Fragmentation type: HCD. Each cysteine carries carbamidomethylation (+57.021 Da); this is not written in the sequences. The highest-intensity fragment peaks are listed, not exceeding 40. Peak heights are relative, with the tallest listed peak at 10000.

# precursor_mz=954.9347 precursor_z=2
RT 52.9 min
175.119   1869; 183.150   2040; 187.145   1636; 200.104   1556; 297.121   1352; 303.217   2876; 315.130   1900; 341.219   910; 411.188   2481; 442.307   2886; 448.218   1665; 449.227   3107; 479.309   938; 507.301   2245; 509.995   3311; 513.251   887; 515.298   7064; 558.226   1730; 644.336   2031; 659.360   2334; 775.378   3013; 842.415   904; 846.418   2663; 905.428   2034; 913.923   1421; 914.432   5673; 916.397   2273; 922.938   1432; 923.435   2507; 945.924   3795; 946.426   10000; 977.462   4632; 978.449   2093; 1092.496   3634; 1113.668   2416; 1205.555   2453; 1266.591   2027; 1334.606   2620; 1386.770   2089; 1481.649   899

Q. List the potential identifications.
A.
1. QADLM[Oxidation]ELDMAMEPDRK: 99%

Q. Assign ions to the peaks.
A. b2 = 200.104, b3-H2O = 297.121, y2 = 303.217, b3 = 315.130, b4-NH3 = 411.188, y4 = 515.298, b5-NH3 = 558.226, y5 = 644.336, y6 = 775.378, y7 = 846.418, parent-CH4SO^2+ = 922.938, parent-CH4SO^2+ iso1 = 923.435, parent-H2O^2+ = 945.924, parent-NH3^2+ = 946.426, y8 = 977.462, y9 = 1092.496, y10 = 1205.555, y11 = 1334.606, y12 = 1481.649

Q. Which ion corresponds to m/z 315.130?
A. m/z 315.130 is identified as b3, representing the first 3 residues (QAD), charge 1+.

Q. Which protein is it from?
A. Catenin beta-1 (CTNNB1, P35222), residues 4 to 19.

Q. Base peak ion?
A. The m/z 946.426 peak is parent-NH3^2+, meaning the whole peptide after loss of ammonia.